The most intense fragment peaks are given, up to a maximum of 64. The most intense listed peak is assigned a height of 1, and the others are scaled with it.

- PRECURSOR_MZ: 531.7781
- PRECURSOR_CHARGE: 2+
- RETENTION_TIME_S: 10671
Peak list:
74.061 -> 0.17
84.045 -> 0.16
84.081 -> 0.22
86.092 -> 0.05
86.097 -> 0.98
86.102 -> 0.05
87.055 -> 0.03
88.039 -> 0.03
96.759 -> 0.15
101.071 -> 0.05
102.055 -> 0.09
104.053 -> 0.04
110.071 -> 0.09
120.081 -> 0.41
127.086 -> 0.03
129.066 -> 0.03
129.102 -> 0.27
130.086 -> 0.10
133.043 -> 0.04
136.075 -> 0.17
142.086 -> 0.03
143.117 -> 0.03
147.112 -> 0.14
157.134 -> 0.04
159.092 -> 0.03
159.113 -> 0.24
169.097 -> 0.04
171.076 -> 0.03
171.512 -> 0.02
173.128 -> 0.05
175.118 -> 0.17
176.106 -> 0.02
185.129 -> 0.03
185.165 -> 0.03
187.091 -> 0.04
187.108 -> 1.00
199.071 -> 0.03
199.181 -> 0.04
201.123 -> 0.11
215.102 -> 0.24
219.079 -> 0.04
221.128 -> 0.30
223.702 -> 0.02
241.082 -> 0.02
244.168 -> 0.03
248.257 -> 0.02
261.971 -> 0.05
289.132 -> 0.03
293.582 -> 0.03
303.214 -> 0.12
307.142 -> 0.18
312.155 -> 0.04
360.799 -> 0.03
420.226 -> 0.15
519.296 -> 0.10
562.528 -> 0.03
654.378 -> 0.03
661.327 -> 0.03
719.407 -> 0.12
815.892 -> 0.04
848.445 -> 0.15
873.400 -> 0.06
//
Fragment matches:
* 147.112 = y1
* 307.142 = y2
* 420.226 = y3
* 519.296 = y4
* 719.407 = y6
* 848.445 = y7
* 215.102 = b2
* 129.102 = y1-H2O
* 130.086 = y1-NH3
* 289.132 = y2-H2O
* 88.039 = a1
* 187.108 = a2
* 173.128 = int SI-CO
* 201.123 = int SI
* 84.045 = imm(E-H2O)
* 84.081 = imm(K-NH3)
* 86.097 = imm(L/I)
* 102.055 = imm(E)
* 133.043 = imm(C(cam))
Interpretation: DVESIVLC[+57.0215]K
Est. probability: 99%
Other candidates: none
Elemental formula: C45H79N11O16S | Monoisotopic mass: 1061.5427 Da | Backbone bonds with an ion: 6 of 8 | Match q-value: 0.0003 | Protein match: 26S proteasome non-ATPase regulatory subunit 13 (TRIADDRAFT_64377, B3SC01) | Residues: 113-121 | Measured neutral mass: 1061.542 Da

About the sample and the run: Source organism: Trichoplax sp. H2. Recorded for this sample: material: whole animals. Digested with trypsin. Instrument: Q Exactive (fragmentation by HCD).